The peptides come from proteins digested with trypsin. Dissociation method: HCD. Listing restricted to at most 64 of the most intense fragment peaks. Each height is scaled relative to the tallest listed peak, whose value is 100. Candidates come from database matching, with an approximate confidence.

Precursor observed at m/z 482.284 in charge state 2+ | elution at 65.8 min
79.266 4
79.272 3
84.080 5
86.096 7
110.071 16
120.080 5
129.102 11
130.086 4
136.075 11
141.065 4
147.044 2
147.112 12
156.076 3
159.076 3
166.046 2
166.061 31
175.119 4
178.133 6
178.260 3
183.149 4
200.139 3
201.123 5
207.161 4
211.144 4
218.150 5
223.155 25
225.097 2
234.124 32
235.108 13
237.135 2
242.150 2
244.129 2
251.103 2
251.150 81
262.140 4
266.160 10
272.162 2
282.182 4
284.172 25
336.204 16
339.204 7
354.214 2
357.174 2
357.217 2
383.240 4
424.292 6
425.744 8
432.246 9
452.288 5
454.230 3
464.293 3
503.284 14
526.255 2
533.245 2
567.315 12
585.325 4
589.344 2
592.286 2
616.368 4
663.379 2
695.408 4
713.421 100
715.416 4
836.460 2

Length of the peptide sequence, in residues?
Its length is 9 residues.

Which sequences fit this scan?
LHPLAGLDK
Estimated probability: 99%

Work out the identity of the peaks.
| m/z | ion |
|---|---|
| 713.421 | y(7) |
| 251.150 | b(2) |
| 223.155 | a(2) |
| 110.071 | imm. H |
| 503.284 | y(5) |
| 567.315 | int(PLAGLD) |
| 147.112 | y(1) |
| 129.102 | y(1)-H2O |
| 432.246 | y(4) |
| 425.744 | y(8)^2 |
| 86.096 | imm. L/I |
| 339.204 | int(PLAG) |
| 452.288 | int(PLAGL) |
| 84.080 | imm. K-NH3 |
| 616.368 | y(6) |
| 183.149 | int(PL-CO) |
| 262.140 | y(2) |
| 695.408 | y(7)-H2O |
| 130.086 | y(1)-NH3 |
| 282.182 | int(PLA) |
| 211.144 | int(PL) |
| 244.129 | y(2)-H2O |
| 589.344 | b(6) |
| 242.150 | int(LAG) |
| 357.217 | y(7)^2 |

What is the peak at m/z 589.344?
It is b(6) at m/z 589.344: the first 6 residues (LHPLAG), charge 1+.

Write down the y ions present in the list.
y1, y2, y4, y5, y6, y7 and y8.